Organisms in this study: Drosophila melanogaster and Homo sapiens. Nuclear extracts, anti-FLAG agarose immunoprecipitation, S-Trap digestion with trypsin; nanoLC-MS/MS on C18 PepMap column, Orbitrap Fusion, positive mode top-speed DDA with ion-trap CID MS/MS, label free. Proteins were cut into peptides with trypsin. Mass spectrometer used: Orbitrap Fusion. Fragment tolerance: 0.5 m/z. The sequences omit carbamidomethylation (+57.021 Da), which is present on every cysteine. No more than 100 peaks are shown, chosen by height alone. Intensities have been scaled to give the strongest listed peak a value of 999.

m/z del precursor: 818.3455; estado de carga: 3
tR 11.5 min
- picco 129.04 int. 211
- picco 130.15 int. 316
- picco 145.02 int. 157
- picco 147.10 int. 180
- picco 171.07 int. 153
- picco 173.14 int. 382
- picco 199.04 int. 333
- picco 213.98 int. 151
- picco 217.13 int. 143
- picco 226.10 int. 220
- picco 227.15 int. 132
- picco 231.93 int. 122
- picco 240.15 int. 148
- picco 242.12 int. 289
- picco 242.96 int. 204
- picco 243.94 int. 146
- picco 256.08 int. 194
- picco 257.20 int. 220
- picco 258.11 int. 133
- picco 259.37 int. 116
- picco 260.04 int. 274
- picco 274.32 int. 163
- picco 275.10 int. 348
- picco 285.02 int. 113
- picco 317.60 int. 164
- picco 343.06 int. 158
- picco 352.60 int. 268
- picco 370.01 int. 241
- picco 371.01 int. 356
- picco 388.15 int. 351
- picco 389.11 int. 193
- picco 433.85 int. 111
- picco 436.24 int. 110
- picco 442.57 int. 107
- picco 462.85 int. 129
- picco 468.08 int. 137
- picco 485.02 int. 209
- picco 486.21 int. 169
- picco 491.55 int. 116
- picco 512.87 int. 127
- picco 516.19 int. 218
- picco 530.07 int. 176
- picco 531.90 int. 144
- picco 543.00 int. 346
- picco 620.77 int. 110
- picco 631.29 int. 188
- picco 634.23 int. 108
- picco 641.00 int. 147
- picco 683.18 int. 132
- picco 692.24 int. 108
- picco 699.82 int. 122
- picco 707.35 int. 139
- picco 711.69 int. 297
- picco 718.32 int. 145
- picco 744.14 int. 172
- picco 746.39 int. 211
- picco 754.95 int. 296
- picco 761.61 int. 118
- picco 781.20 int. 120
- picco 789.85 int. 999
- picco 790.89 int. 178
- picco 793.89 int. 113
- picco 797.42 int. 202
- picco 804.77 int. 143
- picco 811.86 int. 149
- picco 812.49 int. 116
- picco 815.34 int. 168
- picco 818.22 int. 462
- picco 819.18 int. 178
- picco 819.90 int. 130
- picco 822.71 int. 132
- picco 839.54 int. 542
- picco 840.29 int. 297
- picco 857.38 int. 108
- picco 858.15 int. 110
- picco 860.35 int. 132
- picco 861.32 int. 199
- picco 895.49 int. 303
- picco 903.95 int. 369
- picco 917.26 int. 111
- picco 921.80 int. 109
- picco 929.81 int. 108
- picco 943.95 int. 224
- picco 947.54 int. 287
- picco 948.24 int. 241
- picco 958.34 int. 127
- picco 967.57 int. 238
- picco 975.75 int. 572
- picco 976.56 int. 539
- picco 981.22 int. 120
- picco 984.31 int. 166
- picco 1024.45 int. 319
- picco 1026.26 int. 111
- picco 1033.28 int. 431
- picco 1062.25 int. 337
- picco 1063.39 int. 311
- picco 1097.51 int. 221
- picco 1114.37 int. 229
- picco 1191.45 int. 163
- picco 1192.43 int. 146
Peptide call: DGSENGSEVGSNEESDNDDKIQK
Reliability: near certain, 99%
Mods: none; Elemental formula: C94H149N29O48; Calculated monoisotopic mass: 2452.0110 Da; Precursor error: +1.5 ppm; Matched intensity: 34%; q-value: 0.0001; Species: Drosophila melanogaster; Neutral mass: 2452.015 Da; Order not fixed by the main ion series: D1-G2, E4-N5, G10-E13, S15-D16
Fragment ions: a2 = 145.02 | y1 = 147.10 | b2 = 173.14 | b3-H2O = 242.12 | b3 = 260.04 | y2 = 275.10 | y3 = 388.15 | y4 = 516.19 | y5 = 631.29 | y6 = 746.39 | y14²⁺ = 789.85 | b16²⁺ = 797.42 | p-H2O³⁺ = 812.49 | y15²⁺ = 839.54 | y7 = 860.35 | y16²⁺ = 903.95 | y17²⁺ = 947.54 | y18²⁺ = 975.75 | b20²⁺ or y19²⁺ = 1033.28 | y9 = 1062.25 | y20²⁺ = 1097.51 | y10 = 1191.45 | y10 13C = 1192.43